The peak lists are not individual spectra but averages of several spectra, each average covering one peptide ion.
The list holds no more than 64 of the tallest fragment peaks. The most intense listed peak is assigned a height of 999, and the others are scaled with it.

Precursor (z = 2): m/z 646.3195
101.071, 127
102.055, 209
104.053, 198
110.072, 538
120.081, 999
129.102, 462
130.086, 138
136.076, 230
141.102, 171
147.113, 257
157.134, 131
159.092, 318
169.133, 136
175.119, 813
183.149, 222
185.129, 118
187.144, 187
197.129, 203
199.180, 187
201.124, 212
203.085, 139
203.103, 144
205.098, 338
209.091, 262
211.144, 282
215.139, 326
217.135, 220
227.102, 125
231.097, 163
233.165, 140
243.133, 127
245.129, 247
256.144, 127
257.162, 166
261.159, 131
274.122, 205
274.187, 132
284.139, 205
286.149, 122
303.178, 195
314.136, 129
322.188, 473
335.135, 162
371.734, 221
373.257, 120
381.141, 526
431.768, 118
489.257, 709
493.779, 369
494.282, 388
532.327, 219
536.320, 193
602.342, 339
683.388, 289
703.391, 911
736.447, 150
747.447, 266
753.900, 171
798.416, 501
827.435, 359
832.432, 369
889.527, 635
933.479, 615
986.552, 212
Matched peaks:
| m/z | ion |
|---|---|
| 175.119 | y1 +R |
| 274.187 | y2 +V |
| 373.257 | y3 +V |
| 536.320 | y4 +Y |
| 683.388 | y5 +F |
| 798.416 | y6 +D |
| 209.091 | b2 +Q[Gln->pyro-Glu]P |
| 381.141 | b4 +GD |
| 257.162 | y2-NH3 |
| 120.081 | immonium F |
| 136.076 | immonium Y |
Putative peptide: Q[Gln->pyro-Glu]PGDIDFYVVR, near certain, 99%
Modified residues: cyclisation to pyroglutamate on Q1; Theoretical neutral mass: 1290.6245 Da; Share of listed intensity explained: 23%; Cleavages seen: 8 of 10; Species: Escherichia coli; Order not shown by the fragments: Q1-P2, G3-D4

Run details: Organism: Escherichia coli. Peptide fragmentation: HCD.